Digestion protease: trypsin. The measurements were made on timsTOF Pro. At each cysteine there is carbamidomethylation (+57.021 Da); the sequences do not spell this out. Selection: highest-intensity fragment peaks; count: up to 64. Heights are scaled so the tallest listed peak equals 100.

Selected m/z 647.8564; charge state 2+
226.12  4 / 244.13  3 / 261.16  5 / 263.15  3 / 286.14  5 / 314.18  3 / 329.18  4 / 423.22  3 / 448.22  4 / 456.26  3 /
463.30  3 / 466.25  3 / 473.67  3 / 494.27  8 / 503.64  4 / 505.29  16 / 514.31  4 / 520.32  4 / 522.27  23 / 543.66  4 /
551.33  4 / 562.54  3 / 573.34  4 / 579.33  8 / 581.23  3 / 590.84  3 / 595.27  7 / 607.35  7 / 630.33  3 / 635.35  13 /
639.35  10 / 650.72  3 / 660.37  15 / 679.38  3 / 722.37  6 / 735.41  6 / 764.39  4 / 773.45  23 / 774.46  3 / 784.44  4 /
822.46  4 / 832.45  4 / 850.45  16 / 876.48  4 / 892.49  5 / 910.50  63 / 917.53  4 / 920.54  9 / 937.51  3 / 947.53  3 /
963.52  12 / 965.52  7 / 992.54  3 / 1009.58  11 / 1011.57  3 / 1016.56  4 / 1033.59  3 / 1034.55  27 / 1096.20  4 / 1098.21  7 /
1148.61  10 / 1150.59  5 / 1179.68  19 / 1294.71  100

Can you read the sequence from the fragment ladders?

The precursor is at m/z 647.8564, its charge is 2+, and its neutral mass is 1293.698 Da.

Take water plus a proton (19.018) as the start and read the y series from the C-terminus:
y2 261.16: +242.14 = a gap consistent with E + L/I, or K + N
y ion 573.34: +312.18 = a gap that this step does not resolve
y ion 660.37: +87.03 = S
y ion 773.45: +113.08 = L/I
y ion 910.50: +137.05 = H
y ion 1009.58: +99.08 = V
y ion 1179.68: +170.10 = a gap consistent with A + V, or G + L/I
Difference between MH+ and the last y ion: 115.03 = D

b ions in order from the N-terminus, measured from a proton (1.007):
b ion 286.14: +285.13 = a gap consistent with E + R, or V + W
b ion 522.27: +236.13 = a gap consistent with H + V
b ion 635.35: +113.08 = L/I
b ion 722.37: +87.02 = S
b ion 850.45: +128.08 = Q
b ion 963.52: +113.07 = L/I
b ion 1034.55: +71.03 = A
b ion 1148.61: +114.06 = N
Final b -> MH+ less water: 128.08 = K

Partial sequence: D[170.10]VHLSQLANK. Leu and Ile weigh the same, so both are written L.

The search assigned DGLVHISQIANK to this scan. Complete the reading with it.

GL accounts for the 170.10 gap (calc. 170.106).
Calculated mass 1293.704 Da; observed 1293.698 Da.

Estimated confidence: high, 99%
Identified fragments: y2 (261.16) | y5 (573.34) | y6 (660.37) | y7 (773.45) | y8 (910.50) | y9 (1009.58) | y9^2 (505.29) | y11 (1179.68) | b3 (286.14) | b5 (522.27) | b6 (635.35) | b7 (722.37) | b8 (850.45) | b9 (963.52) | b10 (1034.55) | b11 (1148.61) | y2-NH3 (244.13) | y3-H2O (314.18) | y8-H2O (892.49) | y9-NH3 (992.54) | b8-H2O (832.45) | b10-H2O (1016.56) | a5 (494.27) | a6 (607.35) | parent-NH3^2 (639.35) | parent (1294.71) | internal LVHI (463.30)